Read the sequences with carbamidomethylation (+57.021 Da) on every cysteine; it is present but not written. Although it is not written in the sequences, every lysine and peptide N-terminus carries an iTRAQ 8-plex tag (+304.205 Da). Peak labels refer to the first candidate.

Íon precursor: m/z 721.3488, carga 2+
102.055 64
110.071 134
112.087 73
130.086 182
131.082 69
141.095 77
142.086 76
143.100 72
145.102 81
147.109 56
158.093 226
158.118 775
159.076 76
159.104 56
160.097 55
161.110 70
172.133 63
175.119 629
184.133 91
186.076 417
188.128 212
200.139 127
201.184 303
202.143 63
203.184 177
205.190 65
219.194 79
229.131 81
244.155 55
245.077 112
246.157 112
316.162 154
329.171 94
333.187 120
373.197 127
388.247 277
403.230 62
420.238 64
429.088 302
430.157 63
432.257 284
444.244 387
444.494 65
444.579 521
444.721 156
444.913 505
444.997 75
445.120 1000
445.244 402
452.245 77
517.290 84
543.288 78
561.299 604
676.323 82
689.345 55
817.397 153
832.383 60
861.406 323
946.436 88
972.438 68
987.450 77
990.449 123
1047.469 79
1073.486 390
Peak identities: 102.055 = imm E; 112.087 = imm R-NH3; 158.093 = y1-NH3; 175.119 = y1; 229.131 = y2-NH3; 246.157 = y2; 316.162 = y3-NH3; 333.187 = y3; 430.157 = int(EGQD); 432.257 = y4; 452.245 = b1; 517.290 = b2-CH4SO; 543.288 = y5-H2O; 561.299 = y5; 676.323 = y6; 689.345 = precursor-CH4SO++; 817.397 = b5-CH4SO; 861.406 = y8; 946.436 = b6-CH4SO; 972.438 = y9-H2O; 990.449 = y9
Candidates:
1) M(ox)EGQDEVSAR | 99%
PTMs: oxidation on M1
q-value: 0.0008
Neutral mass: 1440.683 Da

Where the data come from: The specimen is from Rattus rattus. Recorded for this sample: material: INS-1E insulinoma cells; strain: INS-1E. Peptides were produced with trypsin as the protease. Instrument used: LTQ Orbitrap Velos. Fragmentation used: HCD.